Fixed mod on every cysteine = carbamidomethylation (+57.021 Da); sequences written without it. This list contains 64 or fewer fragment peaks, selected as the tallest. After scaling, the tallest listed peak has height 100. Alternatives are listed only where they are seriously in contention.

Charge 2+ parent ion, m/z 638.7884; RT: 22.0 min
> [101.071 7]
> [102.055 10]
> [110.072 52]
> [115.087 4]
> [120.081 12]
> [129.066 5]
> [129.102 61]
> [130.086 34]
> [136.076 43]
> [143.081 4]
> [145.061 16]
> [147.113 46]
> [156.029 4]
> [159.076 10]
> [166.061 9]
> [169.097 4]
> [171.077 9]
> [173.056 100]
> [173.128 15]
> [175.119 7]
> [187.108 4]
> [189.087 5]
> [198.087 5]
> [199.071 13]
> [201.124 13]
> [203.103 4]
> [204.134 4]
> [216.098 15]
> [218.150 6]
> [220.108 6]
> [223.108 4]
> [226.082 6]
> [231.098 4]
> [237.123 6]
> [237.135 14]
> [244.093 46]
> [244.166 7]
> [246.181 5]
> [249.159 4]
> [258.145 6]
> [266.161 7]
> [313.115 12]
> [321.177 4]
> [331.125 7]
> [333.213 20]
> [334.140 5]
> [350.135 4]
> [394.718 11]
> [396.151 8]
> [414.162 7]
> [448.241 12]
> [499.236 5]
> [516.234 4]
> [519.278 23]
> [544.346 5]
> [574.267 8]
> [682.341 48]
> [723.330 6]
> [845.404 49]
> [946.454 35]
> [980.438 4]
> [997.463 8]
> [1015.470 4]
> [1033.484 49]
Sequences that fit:
  [+42.0106]-SGGSTYYADSVK [99%]
Mods: acetylation on the N-terminus
Formula: C55H81N13O22
Theoretical neutral mass: 1275.5619 Da
Cleavages seen: 10 of 11
Precursor neutral mass: 1275.562 Da
Order not fixed by the main ion series: none
Annotation: 102.055 -> a1, 129.102 -> y1-H2O, 130.086 -> y1-NH3, 136.076 -> imm(Y), 145.061 -> int(GS), 147.113 -> y1, 159.076 -> a2, 169.097 -> int(SV-H2O), 171.077 -> int(ST-H2O), 187.108 -> int(SV), 189.087 -> int(ST), 216.098 -> a3, 226.082 -> b3-H2O, 244.093 -> b3, 246.181 -> y2, 313.115 -> b4-H2O, 331.125 -> b4, 333.213 -> y3, 350.135 -> int(YAD), 414.162 -> b5-H2O, 448.241 -> y4, 519.278 -> y5, 574.267 -> y11^2, 682.341 -> y6, 845.404 -> y7, 946.454 -> y8, 1015.470 -> y9-H2O, 1033.484 -> y9

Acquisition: The sample is from Homo sapiens. Recorded for this sample: material: blood plasma; clinical group: obesity; extract: undepleted plasma digest. Frag. method: HCD.